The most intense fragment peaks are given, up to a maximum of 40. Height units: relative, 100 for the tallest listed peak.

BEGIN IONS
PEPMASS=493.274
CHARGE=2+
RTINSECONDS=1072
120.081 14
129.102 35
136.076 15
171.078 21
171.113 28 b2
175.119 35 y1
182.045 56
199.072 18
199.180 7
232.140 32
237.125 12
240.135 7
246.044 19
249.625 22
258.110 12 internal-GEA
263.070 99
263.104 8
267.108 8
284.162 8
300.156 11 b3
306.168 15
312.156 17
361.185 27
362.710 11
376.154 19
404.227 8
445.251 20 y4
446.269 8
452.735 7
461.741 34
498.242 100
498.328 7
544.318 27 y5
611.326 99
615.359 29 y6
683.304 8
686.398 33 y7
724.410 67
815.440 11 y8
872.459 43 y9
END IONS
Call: LGEAAVQAAR
Probability correct: 0.99
Lower-ranked matches: none in contention
Chemical formula: C41H72N14O14; Theoretical neutral mass: 984.5352 Da; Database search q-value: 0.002; Specificity: one end was not made by the enzyme

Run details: Digested with trypsin. The experiment used Q Exactive HF as its mass spectrometer.